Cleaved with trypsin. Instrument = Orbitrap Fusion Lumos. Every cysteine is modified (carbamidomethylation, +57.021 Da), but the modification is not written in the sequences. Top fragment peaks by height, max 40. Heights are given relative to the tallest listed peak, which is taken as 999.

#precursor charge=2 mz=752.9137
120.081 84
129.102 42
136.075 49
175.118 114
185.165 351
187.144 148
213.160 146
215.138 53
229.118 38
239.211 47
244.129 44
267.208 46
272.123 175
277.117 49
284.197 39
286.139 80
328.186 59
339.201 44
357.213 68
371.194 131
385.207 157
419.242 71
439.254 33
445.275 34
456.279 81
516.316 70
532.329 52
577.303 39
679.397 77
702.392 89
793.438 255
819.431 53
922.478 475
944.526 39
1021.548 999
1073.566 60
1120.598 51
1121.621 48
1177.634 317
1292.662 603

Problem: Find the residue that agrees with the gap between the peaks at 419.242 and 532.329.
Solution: A residue mass of 113.084, that of leucine or isoleucine (L/I), matches the observed gap of 113.087.

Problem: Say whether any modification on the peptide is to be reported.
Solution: No, there is none to report.

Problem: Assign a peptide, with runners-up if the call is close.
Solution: VLDGVVENFIMLR
Probability correct: 0.99

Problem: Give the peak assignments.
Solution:
  120.081 immonium F
  175.118 y1
  185.165 a2
  213.160 b2
  229.118 internal LD
  272.123 internal DGV
  286.139 internal LDG
  328.186 b3
  357.213 a4
  371.194 internal DGVV
  385.207 b4
  419.242 y3
  532.329 y4
  679.397 y5
  793.438 y6
  922.478 y7
  1021.548 y8
  1177.634 y10
  1292.662 y11

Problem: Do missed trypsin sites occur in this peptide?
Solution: It has none.